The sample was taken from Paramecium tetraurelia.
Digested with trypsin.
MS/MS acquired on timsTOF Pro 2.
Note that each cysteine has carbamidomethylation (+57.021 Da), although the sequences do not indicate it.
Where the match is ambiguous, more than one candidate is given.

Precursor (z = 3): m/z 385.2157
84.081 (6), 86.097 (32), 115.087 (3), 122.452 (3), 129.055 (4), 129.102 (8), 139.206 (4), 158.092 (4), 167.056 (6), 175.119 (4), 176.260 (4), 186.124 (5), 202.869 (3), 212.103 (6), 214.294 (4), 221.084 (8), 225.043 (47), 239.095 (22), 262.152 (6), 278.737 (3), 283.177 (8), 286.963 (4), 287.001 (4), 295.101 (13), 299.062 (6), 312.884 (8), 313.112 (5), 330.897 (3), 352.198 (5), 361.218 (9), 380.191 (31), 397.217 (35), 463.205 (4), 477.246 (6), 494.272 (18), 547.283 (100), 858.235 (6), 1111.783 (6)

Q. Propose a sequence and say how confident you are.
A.
  GKPNPLGEVSR [99%]

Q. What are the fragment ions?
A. 84.081 K-NH3 immonium | 86.097 L/I immonium | 158.092 y(1)-NH3 | 175.119 y(1) | 186.124 b(2) | 212.103 internal-PN | 262.152 y(2) | 283.177 b(3) | 361.218 y(3) | 380.191 b(4)-NH3 | 397.217 b(4) | 477.246 b(5)-NH3 | 494.272 b(5) | 547.283 y(5)

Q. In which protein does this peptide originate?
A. 60S ribosomal protein L31 (GSPATT00019972001, A0DTB2), residues 259 to 269; the same sequence is also encoded elsewhere (other genes: 5).

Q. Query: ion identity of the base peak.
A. The ion at m/z 547.283 is y(5), corresponding to the last 5 residues (GEVSR), charge 1+.

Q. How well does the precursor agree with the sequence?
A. The calculated value is m/z 385.2157, and the resulting error is +0.1 ppm.

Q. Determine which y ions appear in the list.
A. y1, y2, y3 and y5.